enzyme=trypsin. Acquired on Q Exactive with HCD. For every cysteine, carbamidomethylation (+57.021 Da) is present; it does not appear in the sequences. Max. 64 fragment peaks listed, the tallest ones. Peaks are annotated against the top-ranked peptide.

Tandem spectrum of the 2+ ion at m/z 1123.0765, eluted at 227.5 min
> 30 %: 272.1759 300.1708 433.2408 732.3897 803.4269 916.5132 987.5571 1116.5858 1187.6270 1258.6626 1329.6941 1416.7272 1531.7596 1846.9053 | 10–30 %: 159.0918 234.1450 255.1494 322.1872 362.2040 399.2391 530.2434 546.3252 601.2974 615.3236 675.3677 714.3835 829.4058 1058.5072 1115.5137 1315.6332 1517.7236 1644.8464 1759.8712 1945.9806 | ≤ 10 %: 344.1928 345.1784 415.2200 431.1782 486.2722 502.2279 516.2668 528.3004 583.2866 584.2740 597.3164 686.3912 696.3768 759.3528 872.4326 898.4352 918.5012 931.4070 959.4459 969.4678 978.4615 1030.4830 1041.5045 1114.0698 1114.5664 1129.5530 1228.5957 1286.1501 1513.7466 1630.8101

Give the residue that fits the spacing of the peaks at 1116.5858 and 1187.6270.
For a gap of 71.0412, the match is alanine (A), with residue mass 71.0371.

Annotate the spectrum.
234.1450 = y2 +SK | 362.2040 = y3 +Q | 433.2408 = y4 +A | 546.3252 = y5 +L | 675.3677 = y6 +E | 732.3897 = y7 +G | 803.4269 = y8 +A | 916.5132 = y9 +I | 1116.5858 = y11 +EA | 1187.6270 = y12 +A | 1258.6626 = y13 +A | 1329.6941 = y14 +A | 1416.7272 = y15 +S | 1531.7596 = y16 +D | 1644.8464 = y17 +L | 1759.8712 = y18 +D | 1846.9053 = y19 +S | 1945.9806 = y20 +V | 300.1708 = b2 +WL | 399.2391 = b3 +V | 486.2722 = b4 +S | 601.2974 = b5 +D | 714.3835 = b6 +L | 829.4058 = b7 +D | 1058.5072 = b10 +SAA | 1129.5530 = b11 +A | 1513.7466 = b15 | 344.1928 = y3-H2O | 345.1784 = y3-NH3 | 583.2866 = b5-H2O | 696.3768 = b6-H2O | 898.4352 = b8-H2O | 969.4678 = b9-H2O | 272.1759 = a2 | 686.3912 = a6 | 1114.0698 = precursor-H2O++ | 1114.5664 = precursor-NH3++ | 415.2200 = int. LVSD | 431.1782 = int. SDLD | 159.0918 = immonium W

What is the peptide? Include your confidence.
WLVSDLDSAAAEAIAGELAQSK (0.99)

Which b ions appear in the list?
b2, b3, b4, b5, b6, b7, b10, b11 and b15.